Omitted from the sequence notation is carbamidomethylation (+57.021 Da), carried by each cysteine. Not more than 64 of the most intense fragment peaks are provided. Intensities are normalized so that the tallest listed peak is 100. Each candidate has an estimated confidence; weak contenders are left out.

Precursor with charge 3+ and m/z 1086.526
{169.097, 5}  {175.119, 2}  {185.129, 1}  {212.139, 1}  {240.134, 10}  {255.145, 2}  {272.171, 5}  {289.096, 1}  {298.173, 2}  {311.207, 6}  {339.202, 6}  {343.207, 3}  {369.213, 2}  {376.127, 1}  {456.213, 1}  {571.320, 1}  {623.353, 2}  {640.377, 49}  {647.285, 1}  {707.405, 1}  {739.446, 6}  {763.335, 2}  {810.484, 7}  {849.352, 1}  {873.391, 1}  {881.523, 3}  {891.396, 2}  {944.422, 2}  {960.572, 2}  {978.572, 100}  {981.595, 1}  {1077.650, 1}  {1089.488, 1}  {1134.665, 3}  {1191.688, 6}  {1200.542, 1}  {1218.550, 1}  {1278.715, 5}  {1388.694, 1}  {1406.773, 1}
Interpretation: LAMDFGGAGAAQQGLTDSCQSGGVPAAVPSLAPR
Match confidence: secure, 99%
Other candidates: none
Chemical formula: C137H221N41O47S2
Order taken from the database: L1-A2, M3-A8, G9-A10, A11-Q13, G14-C19, P29-L31
Identified fragments:
{169.097, 5}[int PA]  {175.119, 2}[y1]  {185.129, 1}[b2]  {212.139, 1}[?]  {240.134, 10}[int PAA]  {255.145, 2}[y2-17]  {272.171, 5}[y2]  {289.096, 1}[int CQ]  {298.173, 2}[int PSL]  {311.207, 6}[?]  {339.202, 6}[int VPAA]  {343.207, 3}[y3]  {369.213, 2}[int PSLA]  {376.127, 1}[int SCQ]  {456.213, 1}[?]  {571.320, 1}[?]  {623.353, 2}[y6-17]  {640.377, 49}[y6]  {647.285, 1}[?]  {707.405, 1}[?]  {739.446, 6}[y7]  {763.335, 2}[b8]  {810.484, 7}[y8]  {849.352, 1}[?]  {873.391, 1}[b10-18]  {881.523, 3}[y9]  {891.396, 2}[b10]  {944.422, 2}[b11-18]  {960.572, 2}[y10-18]  {978.572, 100}[y10]  {981.595, 1}[?]  {1077.650, 1}[y11]  {1089.488, 1}[?]  {1134.665, 3}[y12]  {1191.688, 6}[y13]  {1200.542, 1}[b13-18]  {1218.550, 1}[b13]  {1278.715, 5}[y14]  {1388.694, 1}[?]  {1406.773, 1}[y15]

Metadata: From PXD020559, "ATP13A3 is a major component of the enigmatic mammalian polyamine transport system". The origin of the sample is Cricetulus griseus. The study asks why mutant Chinese hamster ovary cells (CHO-MG) take up less polyamine and resist the polyamine synthesis inhibitor MGBG. Label-free membrane proteomics compared four biological replicates each of wild-type CHO and CHO-MG cells, alongside genome sequencing and knockdown or complementation of ATP13A3. Sample conditions: strain: CHO cells; material: cells; extract: membrane fraction. Digestion of the proteins employed trypsin. Acquisition instrument: Q Exactive HF. Peaks come from MaxQuant's processed lists, in which most multiply charged fragments are given as 1+.